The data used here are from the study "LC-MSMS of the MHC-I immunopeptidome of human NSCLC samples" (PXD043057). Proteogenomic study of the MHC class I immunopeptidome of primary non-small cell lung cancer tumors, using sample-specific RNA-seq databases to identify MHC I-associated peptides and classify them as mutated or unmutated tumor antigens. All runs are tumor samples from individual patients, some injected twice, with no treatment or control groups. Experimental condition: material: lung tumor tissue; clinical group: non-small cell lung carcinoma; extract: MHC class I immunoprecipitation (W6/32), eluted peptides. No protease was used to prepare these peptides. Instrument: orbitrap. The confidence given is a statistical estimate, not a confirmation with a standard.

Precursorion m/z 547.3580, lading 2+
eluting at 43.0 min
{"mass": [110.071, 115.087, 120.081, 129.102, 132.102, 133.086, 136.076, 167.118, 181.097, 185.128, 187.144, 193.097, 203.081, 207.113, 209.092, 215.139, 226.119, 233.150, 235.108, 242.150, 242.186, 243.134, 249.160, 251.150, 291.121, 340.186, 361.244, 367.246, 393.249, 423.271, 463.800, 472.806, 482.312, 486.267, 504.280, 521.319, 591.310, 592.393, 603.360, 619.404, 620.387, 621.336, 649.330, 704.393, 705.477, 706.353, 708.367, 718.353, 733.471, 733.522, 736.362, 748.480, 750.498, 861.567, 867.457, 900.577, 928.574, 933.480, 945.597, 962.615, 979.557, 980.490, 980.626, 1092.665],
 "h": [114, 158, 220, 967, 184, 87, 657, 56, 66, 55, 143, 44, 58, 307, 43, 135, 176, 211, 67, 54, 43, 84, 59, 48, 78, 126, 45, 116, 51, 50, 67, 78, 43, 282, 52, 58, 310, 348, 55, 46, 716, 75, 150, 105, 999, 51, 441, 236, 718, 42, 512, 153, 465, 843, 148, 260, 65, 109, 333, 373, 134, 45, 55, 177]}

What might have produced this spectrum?
LPRPGVIKTI (near certain, 99%)

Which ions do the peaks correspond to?
132.102 y1; 215.139 y2-H2O; 233.150 y2; 361.244 y3; 367.246 b3; 472.806 b9-H2O 2+; 521.319 b5; 592.393 a6; 603.360 b6-NH3; 620.387 b6; 705.477 a7; 733.471 b7; 861.567 b8; 962.615 b9; 980.626 y9

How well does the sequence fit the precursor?
Using the theoretical m/z of 547.3582, one obtains an error of -0.4 ppm.